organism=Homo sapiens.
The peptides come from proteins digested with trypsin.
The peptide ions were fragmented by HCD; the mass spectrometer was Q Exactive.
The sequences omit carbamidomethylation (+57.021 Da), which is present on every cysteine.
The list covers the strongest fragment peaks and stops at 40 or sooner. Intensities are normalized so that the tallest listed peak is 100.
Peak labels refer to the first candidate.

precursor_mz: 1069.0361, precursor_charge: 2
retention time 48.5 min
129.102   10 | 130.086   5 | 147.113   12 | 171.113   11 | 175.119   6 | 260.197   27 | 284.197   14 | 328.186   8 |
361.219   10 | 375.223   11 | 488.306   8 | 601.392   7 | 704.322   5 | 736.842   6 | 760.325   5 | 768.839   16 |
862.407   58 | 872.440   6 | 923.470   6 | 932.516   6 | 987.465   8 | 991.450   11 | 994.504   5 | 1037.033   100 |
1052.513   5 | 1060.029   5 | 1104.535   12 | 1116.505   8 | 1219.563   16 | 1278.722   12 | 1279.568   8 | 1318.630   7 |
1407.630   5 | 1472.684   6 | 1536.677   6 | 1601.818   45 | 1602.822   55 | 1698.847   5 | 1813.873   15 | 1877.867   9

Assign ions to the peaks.
y1 +K (147.113), y2 +I (260.197), y3 +D (375.223), y4 +L (488.306), y5 +L (601.392), b7 (872.440), b8 +D (987.465), b9 +E (1116.505), b10 +Y (1279.568), b11 +Q (1407.630), b11++ (704.322), b12 +E (1536.677), b12++ (768.839), b15 +LLD (1877.867), y1-H2O (129.102), y1-NH3 (130.086), b8-CH4SO (923.470), b9-CH4SO (1052.513), b12-NH3++ (760.325), b14-CH4SO (1698.847), b15-CH4SO (1813.873), precursor-CH4SO++ (1037.033), precursor-H2O++ (1060.029)

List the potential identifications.
ARM[Oxidation]QQQLDEYQELLDIK (very high, 99%)

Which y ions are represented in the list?
y1, y2, y3, y4 and y5.

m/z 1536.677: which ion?
Assignment for m/z 1536.677: b12, i.e. the first 12 residues (ARMQQQLDEYQE), charge 1+.

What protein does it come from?
Prelamin-A/C (LMNA, P02545), residues 350 to 366.